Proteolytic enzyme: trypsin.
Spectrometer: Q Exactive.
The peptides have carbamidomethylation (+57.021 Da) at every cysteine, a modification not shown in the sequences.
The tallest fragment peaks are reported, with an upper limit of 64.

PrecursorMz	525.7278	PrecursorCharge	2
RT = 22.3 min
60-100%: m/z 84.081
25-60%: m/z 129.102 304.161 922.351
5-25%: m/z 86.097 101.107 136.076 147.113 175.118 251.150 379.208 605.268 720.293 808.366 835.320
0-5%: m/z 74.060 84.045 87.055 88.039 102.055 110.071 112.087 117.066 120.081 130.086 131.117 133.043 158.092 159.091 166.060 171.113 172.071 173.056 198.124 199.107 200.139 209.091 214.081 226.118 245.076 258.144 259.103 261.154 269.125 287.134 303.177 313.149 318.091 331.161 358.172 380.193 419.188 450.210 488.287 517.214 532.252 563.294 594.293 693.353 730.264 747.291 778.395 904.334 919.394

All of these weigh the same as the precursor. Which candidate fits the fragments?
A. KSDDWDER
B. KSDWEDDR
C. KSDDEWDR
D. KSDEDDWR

The answer is A.

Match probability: 0.99
Assigned peaks: [(84.045, "immonium E-H2O"), (84.081, "immonium K-NH3"), (88.039, "immonium D"), (101.107, "a1"), (102.055, "immonium E"), (112.087, "immonium R-NH3"), (158.092, "y1-NH3"), (159.091, "immonium W"), (175.118, "y1"), (198.124, "b2-H2O"), (199.107, "b2-NH3"), (287.134, "y2-NH3"), (304.161, "y2"), (313.149, "b3-H2O"), (318.091, "SDD internal"), (331.161, "b3"), (419.188, "y3"), (517.214, "parent-NH3 2+"), (605.268, "y4"), (720.293, "y5"), (730.264, "b6-NH3"), (747.291, "b6"), (835.320, "y6"), (904.334, "y7-H2O"), (922.351, "y7")]